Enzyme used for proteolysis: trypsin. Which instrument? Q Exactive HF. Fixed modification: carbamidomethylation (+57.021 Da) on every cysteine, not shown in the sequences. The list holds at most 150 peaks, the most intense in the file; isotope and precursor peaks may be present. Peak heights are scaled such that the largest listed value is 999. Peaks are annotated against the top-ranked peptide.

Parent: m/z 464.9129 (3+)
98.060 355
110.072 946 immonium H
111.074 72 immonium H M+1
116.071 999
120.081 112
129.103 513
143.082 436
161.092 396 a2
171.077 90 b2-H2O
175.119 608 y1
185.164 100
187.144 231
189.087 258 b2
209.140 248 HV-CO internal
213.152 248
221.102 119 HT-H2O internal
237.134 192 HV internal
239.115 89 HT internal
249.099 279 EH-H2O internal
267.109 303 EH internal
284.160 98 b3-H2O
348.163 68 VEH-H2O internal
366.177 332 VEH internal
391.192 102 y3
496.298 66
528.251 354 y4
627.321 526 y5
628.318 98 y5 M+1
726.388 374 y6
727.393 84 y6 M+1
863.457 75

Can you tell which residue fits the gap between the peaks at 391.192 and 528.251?
Observed difference: 137.059. Matching residue: histidine (H). Residue mass: 137.059.

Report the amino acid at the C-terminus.
That is arginine (R).

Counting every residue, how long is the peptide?
The peptide has 12 residues.

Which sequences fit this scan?
STLVEHVVHTDR (very strong, 99%)

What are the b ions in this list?
b2.

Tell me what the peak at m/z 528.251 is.
Ion y4 is the peak at m/z 528.251: the last 4 residues (HTDR), charge 1+.

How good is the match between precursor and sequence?
The computed m/z is 464.9125; the error is therefore +0.8 ppm.